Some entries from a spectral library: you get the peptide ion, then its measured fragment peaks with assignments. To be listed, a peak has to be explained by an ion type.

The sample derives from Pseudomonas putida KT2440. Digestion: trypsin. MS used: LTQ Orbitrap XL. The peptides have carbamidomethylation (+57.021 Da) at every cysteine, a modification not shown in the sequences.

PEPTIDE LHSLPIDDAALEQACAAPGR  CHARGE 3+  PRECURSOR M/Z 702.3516
175.119 [5] y1
251.150 [20] b2
329.191 [100] y3
400.229 [36] y4
471.265 [31] y5
481.751 [11] b9^2
631.296 [56] y6
830.391 [37] y8
959.435 [35] y9
962.479 [5] b9
1033.534 [58] b10
Reliability: 99%

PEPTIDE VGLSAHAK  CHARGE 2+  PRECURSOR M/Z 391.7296
72.081 [100] imm(V)
84.081 [3] imm(K-NH3)
86.097 [72] imm(L/I)
110.071 [2] imm(H)
129.102 [16] a2
157.097 [12] b2
209.103 [6] int AH
313.684 [2] y6^2
355.207 [2] y3
513.277 [18] y5
626.357 [9] y6
683.381 [30] y7
Reliability: 98%

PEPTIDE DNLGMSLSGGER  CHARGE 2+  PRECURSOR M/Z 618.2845
86.097 [30] imm(L/I)
175.119 [11] y1
202.081 [3] a2
212.066 [3] b2-H2O
230.076 [100] b2
383.155 [7] b4-NH3
400.177 [6] b4
418.202 [6] y4
505.236 [27] y5
705.350 [55] y7
836.388 [42] y8
893.413 [85] y9
1006.497 [10] y10
Reliability: 99%